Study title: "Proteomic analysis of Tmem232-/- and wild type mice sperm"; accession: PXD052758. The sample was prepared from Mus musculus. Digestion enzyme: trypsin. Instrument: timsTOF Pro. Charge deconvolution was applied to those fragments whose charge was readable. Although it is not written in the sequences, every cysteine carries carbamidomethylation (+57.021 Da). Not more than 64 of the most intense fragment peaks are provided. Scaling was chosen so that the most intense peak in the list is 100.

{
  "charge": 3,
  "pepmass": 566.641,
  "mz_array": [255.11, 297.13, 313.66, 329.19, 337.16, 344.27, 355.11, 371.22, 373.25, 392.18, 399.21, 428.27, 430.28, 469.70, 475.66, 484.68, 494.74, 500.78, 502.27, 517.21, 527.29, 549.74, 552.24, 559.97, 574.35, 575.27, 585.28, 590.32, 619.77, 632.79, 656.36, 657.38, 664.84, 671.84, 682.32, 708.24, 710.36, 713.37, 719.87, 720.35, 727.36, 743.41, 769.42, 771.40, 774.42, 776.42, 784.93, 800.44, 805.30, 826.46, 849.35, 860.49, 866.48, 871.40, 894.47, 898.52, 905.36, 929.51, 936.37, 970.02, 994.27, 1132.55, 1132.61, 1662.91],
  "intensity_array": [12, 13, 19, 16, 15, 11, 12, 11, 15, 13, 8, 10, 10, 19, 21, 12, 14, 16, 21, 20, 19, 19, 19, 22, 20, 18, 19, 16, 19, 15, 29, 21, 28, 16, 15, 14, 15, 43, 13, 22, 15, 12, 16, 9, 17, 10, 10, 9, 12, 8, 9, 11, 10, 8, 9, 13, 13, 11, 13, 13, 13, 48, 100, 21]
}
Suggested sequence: KLQWQSTLGHCVLK
Confidence: 0.99
PTMs: only the fixed ones
Calculated mass: 1696.9083 Da
Share of listed intensity explained: 19%
Bond coverage: 8 of 13
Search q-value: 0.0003
Observed mass: 1696.901 Da
Ions assigned: y(6) = 713.37, y(5) = 656.36, y(11)^2+ = 664.84, y(12)-NH3^2+ = 720.35, y(4)-NH3 = 502.27, b(10)^2+ = 590.32, b(12)^2+ = 719.87, a(6) = 743.41, b(13)^2+ = 776.42, b(6) = 771.40, y(7) = 826.46